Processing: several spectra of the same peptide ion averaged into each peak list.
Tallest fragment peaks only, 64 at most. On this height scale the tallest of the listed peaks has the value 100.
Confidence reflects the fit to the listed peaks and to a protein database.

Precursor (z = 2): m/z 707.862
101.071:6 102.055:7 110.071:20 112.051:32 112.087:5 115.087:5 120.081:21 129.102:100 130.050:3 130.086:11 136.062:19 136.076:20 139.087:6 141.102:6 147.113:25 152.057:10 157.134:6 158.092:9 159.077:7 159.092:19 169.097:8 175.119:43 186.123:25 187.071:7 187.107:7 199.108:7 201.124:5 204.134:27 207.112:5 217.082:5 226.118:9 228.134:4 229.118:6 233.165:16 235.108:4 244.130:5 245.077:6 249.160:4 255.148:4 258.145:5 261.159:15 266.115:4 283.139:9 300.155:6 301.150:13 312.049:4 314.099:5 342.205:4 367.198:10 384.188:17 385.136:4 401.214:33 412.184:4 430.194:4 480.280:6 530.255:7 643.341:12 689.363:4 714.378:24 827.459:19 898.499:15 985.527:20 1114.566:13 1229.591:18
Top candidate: GKDESALALEPER
Confidence: near certain
Modified residues: none
Molecular formula: C59H99N17O23
Theoretical neutral mass: 1413.7100 Da
Backbone bonds with an ion: 10 of 12
Residues whose order the peaks leave open: G1-K2, P11-E12
What each peak is:
101.071 6 ?
102.055 7 immonium E
110.071 20 ?
112.051 32 ?
112.087 5 immonium R-NH3
115.087 5 ?
120.081 21 ?
129.102 100 ?
130.050 3 ?
130.086 11 ?
136.062 19 ?
136.076 20 ?
139.087 6 ?
141.102 6 ?
147.113 25 ?
152.057 10 ?
157.134 6 ?
158.092 9 y1-NH3
159.077 7 ?
159.092 19 ?
169.097 8 b2-NH3
175.119 43 y1
186.123 25 b2
187.071 7 ?
187.107 7 ?
199.108 7 ?
201.124 5 ?
204.134 27 ?
207.112 5 ?
217.082 5 ?
226.118 9 ?
228.134 4 ?
229.118 6 ?
233.165 16 ?
235.108 4 ?
244.130 5 ?
245.077 6 ?
249.160 4 ?
255.148 4 ?
258.145 5 ?
261.159 15 ?
266.115 4 ?
283.139 9 b3-H2O
300.155 6 ?
301.150 13 b3
312.049 4 ?
314.099 5 ?
342.205 4 ?
367.198 10 ?
384.188 17 y3-NH3
385.136 4 ?
401.214 33 y3
412.184 4 b4-H2O
430.194 4 b4
480.280 6 ?
530.255 7 y4
643.341 12 y5
689.363 4 ?
714.378 24 y6
827.459 19 y7
898.499 15 y8
985.527 20 y9
1114.566 13 y10
1229.591 18 y11

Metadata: The biological source of the sample is Escherichia coli. Which fragmentation method? HCD.